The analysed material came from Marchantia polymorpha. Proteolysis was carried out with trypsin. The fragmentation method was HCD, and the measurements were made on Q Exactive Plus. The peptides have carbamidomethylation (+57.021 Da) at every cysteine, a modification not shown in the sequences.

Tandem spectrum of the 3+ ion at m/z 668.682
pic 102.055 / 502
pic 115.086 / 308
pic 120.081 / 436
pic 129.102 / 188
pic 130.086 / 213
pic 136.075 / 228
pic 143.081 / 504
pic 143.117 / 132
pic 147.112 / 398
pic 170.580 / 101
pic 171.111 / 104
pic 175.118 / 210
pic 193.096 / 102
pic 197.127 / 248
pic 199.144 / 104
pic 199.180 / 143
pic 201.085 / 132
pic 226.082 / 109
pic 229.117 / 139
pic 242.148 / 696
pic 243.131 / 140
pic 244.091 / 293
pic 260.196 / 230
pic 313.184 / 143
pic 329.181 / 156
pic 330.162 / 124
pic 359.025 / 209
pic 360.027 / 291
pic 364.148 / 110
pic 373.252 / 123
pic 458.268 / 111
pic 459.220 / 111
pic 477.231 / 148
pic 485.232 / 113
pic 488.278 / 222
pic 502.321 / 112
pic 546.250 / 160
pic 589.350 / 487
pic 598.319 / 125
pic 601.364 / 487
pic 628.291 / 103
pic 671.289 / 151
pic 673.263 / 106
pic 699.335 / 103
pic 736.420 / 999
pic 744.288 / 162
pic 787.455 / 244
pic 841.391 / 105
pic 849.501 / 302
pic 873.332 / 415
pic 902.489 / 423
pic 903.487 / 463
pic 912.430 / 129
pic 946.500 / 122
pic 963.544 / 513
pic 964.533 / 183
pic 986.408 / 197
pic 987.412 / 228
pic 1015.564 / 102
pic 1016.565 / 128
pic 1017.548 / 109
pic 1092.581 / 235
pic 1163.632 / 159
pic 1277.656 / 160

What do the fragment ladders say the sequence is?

The precursor sits at m/z 668.682 with charge 3+, so the neutral mass is 2003.024 Da.

y ions, from the C-terminus, starting at water plus a proton (19.018):
y1 147.112: +128.094 = K
y2 260.196: +113.084 = L/I
y4 502.321: +242.125 = maybe E + L/I, or K + N; order not shown
y5 589.350: +87.029 = S
y6 736.420: +147.070 = F
y7 849.501: +113.081 = L/I
y8 963.544: +114.043 = N
y9 1092.581: +129.037 = E
y10 1163.632: +71.051 = A
y11 1277.656: +114.024 = N
MH+ - last y ion: 726.38 = an unassigned stretch

b ions in order from the N-terminus, measured from a proton (1.007):
b2 143.081: +142.074 = a gap consistent with A + A
b3 242.148: +99.067 = V
b4 313.184: +71.036 = A
b6 485.232: +172.048 = maybe D + G; order not shown
b7 598.319: +113.087 = L/I
b9 841.391: +243.072 = maybe D + Q, or E + N; order not shown
b10 912.430: +71.039 = A

From b 598.319, y 1277.656 and the neutral mass: 129.06 = E

Sequence with mass gaps: <gap 142.074>VA<gap 172.048>LENAENLFS<gap 242.125>LK. Leu and Ile weigh the same, so both are written L.

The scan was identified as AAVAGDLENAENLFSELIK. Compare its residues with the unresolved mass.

The gap of 142.074 is AA, calculated 142.074.
The gap of 172.048 is GD, calculated 172.048.
The gap of 242.125 is EL, calculated 242.127.
Total: 2003.021 Da calculated, 2003.024 Da from the precursor.

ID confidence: 0.99
Assignments: 147.112 (y1) | 260.196 (y2) | 502.321 (y4) | 589.350 (y5) | 736.420 (y6) | 849.501 (y7) | 963.544 (y8) | 1092.581 (y9) | 1163.632 (y10) | 1277.656 (y11) | 143.081 (b2) | 242.148 (b3) | 313.184 (b4) | 485.232 (b6) | 598.319 (b7) | 841.391 (b9) | 912.430 (b10) | 129.102 (y1-18) | 130.086 (y1-17) | 115.086 (a2) | 143.117 (int. AV-28) | 171.111 (int. AV) | 201.085 (int. AE) | 226.082 (int. EN-18) | 229.117 (int. DL) | 243.131 (int. LE) | 244.091 (int. EN) | 330.162 (int. SEL) | 364.148 (int. FSE) | 477.231 (int. LFSE) | 102.055 (imm E) | 120.081 (imm F)